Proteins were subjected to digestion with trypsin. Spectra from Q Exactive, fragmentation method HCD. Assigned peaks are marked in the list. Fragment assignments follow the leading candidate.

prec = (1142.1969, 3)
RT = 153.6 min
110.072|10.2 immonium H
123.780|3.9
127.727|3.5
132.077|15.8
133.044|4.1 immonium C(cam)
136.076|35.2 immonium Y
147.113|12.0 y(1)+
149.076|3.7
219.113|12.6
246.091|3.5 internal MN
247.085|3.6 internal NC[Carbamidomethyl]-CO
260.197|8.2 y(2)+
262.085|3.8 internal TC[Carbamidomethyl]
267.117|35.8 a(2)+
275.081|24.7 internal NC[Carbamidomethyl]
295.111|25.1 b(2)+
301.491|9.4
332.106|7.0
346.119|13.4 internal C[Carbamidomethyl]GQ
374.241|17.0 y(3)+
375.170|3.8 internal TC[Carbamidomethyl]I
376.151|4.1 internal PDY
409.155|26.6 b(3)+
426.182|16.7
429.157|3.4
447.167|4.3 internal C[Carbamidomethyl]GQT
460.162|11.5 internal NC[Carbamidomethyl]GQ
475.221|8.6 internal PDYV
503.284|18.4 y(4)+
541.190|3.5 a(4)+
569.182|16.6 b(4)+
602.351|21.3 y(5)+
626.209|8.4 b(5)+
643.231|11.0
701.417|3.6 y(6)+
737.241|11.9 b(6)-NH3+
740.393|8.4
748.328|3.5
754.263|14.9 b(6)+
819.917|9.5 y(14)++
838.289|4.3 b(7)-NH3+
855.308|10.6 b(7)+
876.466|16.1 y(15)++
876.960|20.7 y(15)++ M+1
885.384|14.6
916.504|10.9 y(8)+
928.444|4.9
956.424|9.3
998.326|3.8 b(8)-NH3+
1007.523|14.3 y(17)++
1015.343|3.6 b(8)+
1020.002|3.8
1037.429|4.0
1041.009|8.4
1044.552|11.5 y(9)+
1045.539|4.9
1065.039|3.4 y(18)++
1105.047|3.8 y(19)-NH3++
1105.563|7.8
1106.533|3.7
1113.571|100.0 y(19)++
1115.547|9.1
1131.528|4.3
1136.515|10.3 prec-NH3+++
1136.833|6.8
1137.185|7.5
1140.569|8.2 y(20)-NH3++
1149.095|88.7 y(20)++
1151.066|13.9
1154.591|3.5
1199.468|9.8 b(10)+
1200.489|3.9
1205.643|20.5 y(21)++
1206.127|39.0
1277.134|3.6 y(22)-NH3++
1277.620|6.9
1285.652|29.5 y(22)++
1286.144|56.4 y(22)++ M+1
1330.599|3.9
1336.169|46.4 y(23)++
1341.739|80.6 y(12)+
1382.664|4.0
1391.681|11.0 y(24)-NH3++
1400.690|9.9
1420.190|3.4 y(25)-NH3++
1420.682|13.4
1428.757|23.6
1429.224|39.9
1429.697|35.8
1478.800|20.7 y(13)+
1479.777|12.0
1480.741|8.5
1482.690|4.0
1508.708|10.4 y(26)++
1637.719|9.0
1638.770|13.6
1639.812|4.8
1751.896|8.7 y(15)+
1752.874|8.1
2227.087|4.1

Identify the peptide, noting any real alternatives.
YMNC[Carbamidomethyl]GQTC[Carbamidomethyl]IAPDYVLC[Carbamidomethyl]HPSIQSQVVENIK
Match confidence: 99%

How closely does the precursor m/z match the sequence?
Expected m/z 1142.1979; deviation -0.9 ppm.

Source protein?
Aldehyde dehydrogenase (ALDH3A2, A0A8V1AKL9, Gallus gallus), residues 237 to 265 (other genes whose proteins hold it: 1).

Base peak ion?
Peak at m/z 1113.571, assigned y(19)++: the last 19 residues (PDYVLCHPSIQSQVVENIK), charge 2+.